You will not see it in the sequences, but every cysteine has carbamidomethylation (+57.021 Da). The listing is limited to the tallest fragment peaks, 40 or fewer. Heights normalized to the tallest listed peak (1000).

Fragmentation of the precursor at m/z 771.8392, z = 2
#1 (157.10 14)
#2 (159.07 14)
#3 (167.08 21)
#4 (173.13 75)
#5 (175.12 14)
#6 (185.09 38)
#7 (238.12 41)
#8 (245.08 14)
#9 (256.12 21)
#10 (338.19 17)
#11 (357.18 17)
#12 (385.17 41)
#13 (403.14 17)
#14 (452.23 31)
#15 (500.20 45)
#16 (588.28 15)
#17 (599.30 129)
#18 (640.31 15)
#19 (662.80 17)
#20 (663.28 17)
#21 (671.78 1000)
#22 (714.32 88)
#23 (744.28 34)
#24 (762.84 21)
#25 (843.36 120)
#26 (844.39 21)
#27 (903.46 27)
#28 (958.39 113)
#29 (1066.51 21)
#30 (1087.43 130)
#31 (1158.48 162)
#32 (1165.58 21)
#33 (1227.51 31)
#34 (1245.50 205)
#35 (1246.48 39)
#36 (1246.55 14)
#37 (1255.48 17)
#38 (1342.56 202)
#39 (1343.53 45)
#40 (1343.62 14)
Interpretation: SIPSAEDEDFNYR - 99%
Chemical formula: C66H95N17O26; Error: +0.3 ppm; Bonds covered: 11 of 12; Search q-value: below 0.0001
Fragment ions: 671.78 is y11 2+, 1245.50 is y10, 1342.56 is y11, 1158.48 is y9, 1087.43 is y8, 599.30 is y4, 843.36 is y6, 958.39 is y7, 714.32 is y5, 173.13 is a2, 385.17 is internal PSAE, 185.09 is internal PS, 452.23 is y3, 762.84 is parent-H2O 2+, 338.19 is y2, 663.28 is y11-NH3 2+, 157.10 is internal PS-CO, 175.12 is y1

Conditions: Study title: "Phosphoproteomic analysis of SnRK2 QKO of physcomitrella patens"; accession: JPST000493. Sample details: organism: Physcomitrella patens. enzyme=trypsin. Mass spectrometer: TripleTOF 5600.